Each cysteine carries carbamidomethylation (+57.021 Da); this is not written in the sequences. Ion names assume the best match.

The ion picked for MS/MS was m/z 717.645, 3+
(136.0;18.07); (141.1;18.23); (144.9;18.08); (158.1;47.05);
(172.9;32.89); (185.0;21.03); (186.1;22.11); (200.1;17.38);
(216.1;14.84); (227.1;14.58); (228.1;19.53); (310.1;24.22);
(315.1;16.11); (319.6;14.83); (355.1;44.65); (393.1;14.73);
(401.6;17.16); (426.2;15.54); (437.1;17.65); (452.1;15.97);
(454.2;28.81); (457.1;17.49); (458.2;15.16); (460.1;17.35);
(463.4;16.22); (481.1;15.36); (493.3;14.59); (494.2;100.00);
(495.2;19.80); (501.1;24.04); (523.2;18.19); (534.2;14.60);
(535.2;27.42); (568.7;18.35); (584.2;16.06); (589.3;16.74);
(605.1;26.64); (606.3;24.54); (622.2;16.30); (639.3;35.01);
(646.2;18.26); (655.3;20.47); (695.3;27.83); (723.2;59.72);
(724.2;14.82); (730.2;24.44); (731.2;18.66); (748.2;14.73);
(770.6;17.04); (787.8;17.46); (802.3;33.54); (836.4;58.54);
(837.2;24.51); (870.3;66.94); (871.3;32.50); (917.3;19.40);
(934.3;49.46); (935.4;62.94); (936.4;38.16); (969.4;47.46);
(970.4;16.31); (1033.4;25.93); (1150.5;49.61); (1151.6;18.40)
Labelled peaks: 310.1 y2, 457.1 y3, 315.1 y5 2+, 730.2 y6, 934.3 y8, 1033.4 y9, 870.3 y15 2+, 186.1 b2, 639.3 b6, 494.2 b9 2+, 917.3 y8-NH3, 622.2 b6-NH3, 969.4 b9-H2O, 158.1 a2, 136.0 Imm-Y, 970.4 b9-H2O iso1
Plausible peptides:
1. NAPEQVSNM(+15.99)MVGM(+15.99)TGDFYK (90%)
2. NAPEQVSNMM(+15.99)VGM(+15.99)TGDFYK (10%)
Molecular formula: C90H139N23O32S3 | Monoisotopic mass: 2149.9119 Da | Matched intensity: 32% | Cleavages seen: 10 of 18 | Protein match: Nitroreductase (Tery_2657, Q111H3) | Taxon: Trichodesmium erythraeum | Order not shown by the fragments: N1-A2, P3-E4, Q5-V6, S7-M9, G12-M13, G15-D16, Y18-K19

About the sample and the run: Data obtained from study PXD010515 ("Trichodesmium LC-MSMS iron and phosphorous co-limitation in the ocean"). The analysed material came from Trichodesmium erythraeum IMS101. Recorded for this sample: strain: IMS101. The proteins were cleaved with trypsin. The instrument in this experiment was Orbitrap Fusion. Fragment m/z values are accurate only to about 0.5.